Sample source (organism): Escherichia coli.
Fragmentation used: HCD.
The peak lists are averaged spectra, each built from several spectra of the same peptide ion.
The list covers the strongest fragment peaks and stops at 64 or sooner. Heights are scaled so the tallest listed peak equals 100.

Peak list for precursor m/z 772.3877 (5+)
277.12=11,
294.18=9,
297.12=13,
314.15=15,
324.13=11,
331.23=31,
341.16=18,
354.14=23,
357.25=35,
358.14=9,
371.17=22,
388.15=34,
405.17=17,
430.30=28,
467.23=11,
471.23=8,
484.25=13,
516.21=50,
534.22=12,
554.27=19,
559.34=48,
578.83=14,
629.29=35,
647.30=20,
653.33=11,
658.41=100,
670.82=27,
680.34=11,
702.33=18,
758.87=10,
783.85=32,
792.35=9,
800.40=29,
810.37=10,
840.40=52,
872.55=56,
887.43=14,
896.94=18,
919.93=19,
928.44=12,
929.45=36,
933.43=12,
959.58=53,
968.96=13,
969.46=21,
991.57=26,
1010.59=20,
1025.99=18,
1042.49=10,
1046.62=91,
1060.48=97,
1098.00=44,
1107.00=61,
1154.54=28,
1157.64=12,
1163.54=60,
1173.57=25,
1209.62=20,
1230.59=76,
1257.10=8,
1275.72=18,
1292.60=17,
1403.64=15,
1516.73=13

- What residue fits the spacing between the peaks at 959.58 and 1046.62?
  The interval measures 87.04 and matches serine (S), residue mass 87.03.

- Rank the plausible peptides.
  EFEQIYPKPGWVEHDPMEIWATQSSTLVEVLAK - 99%

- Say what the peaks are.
  331.23,y3
430.30,y4
559.34,y5
658.41,y6
872.55,y8
959.58,y9
1046.62,y10
1275.72,y12
277.12,b2
534.22,b4
647.30,b5
810.37,b6
928.44,b15^2+
1042.49,b17^2+
1107.00,b18^2+
1163.54,b19^2+
1157.64,y11-NH3
578.83,y11-H2O^2+
388.15,b3-H2O
516.21,b4-H2O
792.35,b6-H2O
1098.00,b18-H2O^2+
1154.54,b19-H2O^2+
341.16,internal PGW
358.14,internal PME
405.17,internal FEQ
471.23,internal PMEI

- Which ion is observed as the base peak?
  mz=658.41; ion=y6; description=the last 6 residues (VEVLAK), charge 1+

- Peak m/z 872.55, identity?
  m/z 872.55 is assigned as y8, that is, the last 8 residues (TLVEVLAK), charge 1+.